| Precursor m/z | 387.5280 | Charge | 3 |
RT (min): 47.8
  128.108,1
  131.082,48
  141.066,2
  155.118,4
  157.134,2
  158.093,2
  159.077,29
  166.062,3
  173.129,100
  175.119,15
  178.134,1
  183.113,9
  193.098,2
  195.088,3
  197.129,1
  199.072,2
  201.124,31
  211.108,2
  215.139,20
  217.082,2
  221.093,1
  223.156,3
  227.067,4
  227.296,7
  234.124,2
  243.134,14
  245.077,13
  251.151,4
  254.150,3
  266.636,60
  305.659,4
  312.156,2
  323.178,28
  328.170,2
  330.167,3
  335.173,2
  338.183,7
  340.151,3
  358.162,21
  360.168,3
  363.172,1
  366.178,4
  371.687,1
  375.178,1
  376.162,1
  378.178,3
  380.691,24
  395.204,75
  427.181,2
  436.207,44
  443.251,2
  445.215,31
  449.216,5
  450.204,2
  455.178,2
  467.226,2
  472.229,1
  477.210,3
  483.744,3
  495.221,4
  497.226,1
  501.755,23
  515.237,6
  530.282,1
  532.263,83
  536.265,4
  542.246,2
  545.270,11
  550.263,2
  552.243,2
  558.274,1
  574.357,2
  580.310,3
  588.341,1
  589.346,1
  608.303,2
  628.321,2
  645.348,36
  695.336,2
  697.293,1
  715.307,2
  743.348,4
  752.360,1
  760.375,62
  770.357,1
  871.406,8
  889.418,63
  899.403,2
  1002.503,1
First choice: ASLEDIHGYR [99%]
Modified residues: none
Chemical formula: C50H77N15O17
Precursor mass error: -0.0 ppm
Explained intensity: 91%
Bonds covered: 9 of 9
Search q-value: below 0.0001
Neutral mass: 1159.562 Da
Stretches of unproven order: none
Labelled peaks:
131.082  a(2)
141.066  b(2)-H2O
158.093  y(1)-NH3
159.077  b(2)
173.129  internal-SL-CO
175.119  y(1)
183.113  internal-SL-H2O
193.098  internal-GY-CO
195.088  internal-HG
201.124  internal-SL
215.139  internal-LE-CO
217.082  internal-ED-CO
221.093  internal-GY
223.156  internal-IH-CO
227.067  internal-ED-H2O
243.134  internal-LE
245.077  internal-ED
251.151  internal-IH
254.150  b(3)-H2O
266.636  y(4)(2+)
312.156  internal-SLE-H2O
323.178  y(5)(2+)
330.167  internal-SLE
338.183  y(2)
340.151  internal-LED-H2O
358.162  internal-LED
366.178  internal-DIH
371.687  y(6)-H2O(2+)
378.178  y(3)-NH3
380.691  y(6)(2+)
395.204  y(3)
436.207  y(7)-H2O(2+)
445.215  y(7)(2+)
495.221  internal-EDIH
501.755  y(8)(2+)
515.237  y(4)-NH3
532.263  y(4)
536.265  y(9)-H2O(2+)
545.270  y(9)(2+)
628.321  y(5)-NH3
645.348  y(5)
743.348  y(6)-NH3
760.375  y(6)
871.406  y(7)-H2O
889.418  y(7)
1002.503  y(8)

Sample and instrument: Sample organism: Arabidopsis thaliana. Conditions of this sample: strain: Col-0; material: seedlings, 7-day-old; extract: streptavidin pull-down of biotinylated proteins, on-bead trypsin digest. Digest: trypsin. Setup: Orbitrap Exploris 480, HCD.